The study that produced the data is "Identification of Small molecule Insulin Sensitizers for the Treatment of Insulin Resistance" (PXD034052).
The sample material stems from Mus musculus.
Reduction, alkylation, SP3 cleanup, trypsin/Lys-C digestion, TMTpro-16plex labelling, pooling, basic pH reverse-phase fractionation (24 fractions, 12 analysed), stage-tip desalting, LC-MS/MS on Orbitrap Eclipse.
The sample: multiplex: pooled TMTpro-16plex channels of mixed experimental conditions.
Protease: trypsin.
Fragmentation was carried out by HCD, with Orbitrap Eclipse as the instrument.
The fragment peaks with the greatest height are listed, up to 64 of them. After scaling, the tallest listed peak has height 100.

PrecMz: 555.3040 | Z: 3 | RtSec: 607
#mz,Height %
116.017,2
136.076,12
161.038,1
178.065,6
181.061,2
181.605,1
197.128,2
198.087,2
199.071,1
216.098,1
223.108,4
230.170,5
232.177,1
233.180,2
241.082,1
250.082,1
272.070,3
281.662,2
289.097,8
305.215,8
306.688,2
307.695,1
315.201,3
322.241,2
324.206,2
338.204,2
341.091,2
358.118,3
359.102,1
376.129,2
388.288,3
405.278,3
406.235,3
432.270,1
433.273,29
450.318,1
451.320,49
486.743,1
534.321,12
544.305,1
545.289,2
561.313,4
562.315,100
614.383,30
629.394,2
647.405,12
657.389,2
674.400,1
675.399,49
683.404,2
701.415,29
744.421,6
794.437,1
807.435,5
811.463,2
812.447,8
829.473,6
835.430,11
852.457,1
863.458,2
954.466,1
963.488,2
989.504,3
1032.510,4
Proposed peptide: [TMTpro]-QEIC[Carbamidomethyl]QSYK[TMTpro] 0.99
Chemical formula: C60[13C]14H120N14[15N]4O22S; Theoretical neutral mass: 1662.8896 Da; Precursor error: +0.3 ppm; Matched intensity: 85%; Bonds covered: 7 of 7; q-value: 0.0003; Source protein: Annexin (Anxa6, Q99JX6); Position in protein: 56-63; Protein's organism: Mus musculus; Observed mass: 1662.890 Da; Residues the ladder does not order: none
Marked peaks: 136.076 [imm(Y)] | 198.087 [int. QS-H2O] | 216.098 [int. QS] | 289.097 [int. C[Carbamidomethyl]Q] | 305.215 [cleaved tag] | 307.695 [y_2(2+)] | 358.118 [int. C[Carbamidomethyl]QS-H2O] | 376.129 [int. C[Carbamidomethyl]QS] | 405.278 [a_1] | 406.235 [y_4-H2O(2+)] | 433.273 [b_1] | 451.320 [y_1] | 486.743 [y_5-NH3(2+)] | 534.321 [a_2] | 544.305 [b_2-H2O] | 545.289 [b_2-NH3] | 562.315 [b_2] | 614.383 [y_2] | 647.405 [a_3] | 657.389 [b_3-H2O] | 675.399 [b_3] | 683.404 [y_3-H2O] | 701.415 [y_3] | 807.435 [a_4] | 811.463 [y_4-H2O] | 812.447 [y_4-NH3] | 829.473 [y_4] | 835.430 [b_4] | 963.488 [b_5] | 989.504 [y_5] | 1032.510 [b_6-H2O]